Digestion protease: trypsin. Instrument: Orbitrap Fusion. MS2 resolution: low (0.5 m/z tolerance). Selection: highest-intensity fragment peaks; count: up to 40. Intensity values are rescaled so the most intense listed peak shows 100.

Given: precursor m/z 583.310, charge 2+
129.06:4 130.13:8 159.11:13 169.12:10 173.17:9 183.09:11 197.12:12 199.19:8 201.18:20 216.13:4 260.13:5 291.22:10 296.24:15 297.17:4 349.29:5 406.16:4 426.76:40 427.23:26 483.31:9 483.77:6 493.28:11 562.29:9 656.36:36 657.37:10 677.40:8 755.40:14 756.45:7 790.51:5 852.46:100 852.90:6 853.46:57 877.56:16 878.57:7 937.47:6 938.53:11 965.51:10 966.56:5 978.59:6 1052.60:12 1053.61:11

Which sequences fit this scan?
- ISLPVYSDSGK: very strong, 99%

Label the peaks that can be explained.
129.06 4 y1-H2O
130.13 8 y1-NH3
159.11 13 ?
169.12 10 ?
173.17 9 a2
183.09 11 b2-H2O
197.12 12 ?
199.19 8 ?
201.18 20 b2
216.13 4 ?
260.13 5 ?
291.22 10 y3
296.24 15 b3-H2O
297.17 4 ?
349.29 5 ?
406.16 4 y4
426.76 40 y8++
427.23 26 ?
483.31 9 y9++
483.77 6 ?
493.28 11 y5
562.29 9 ?
656.36 36 y6
657.37 10 y6 M+1
677.40 8 ?
755.40 14 y7
756.45 7 y7 M+1
790.51 5 ?
852.46 100 y8
852.90 6 ?
853.46 57 ?
877.56 16 ?
878.57 7 ?
937.47 6 ?
938.53 11 ?
965.51 10 y9
966.56 5 y9 M+1
978.59 6 ?
1052.60 12 y10
1053.61 11 ?

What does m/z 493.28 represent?
At m/z 493.28 the ion is y5, which denotes the last 5 residues (SDSGK), charge 1+.

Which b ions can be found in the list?
b2.

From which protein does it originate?
histidine kinase (Nmar_1349, A9A2K6), residues 171 to 181.

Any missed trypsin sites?
Count: 0.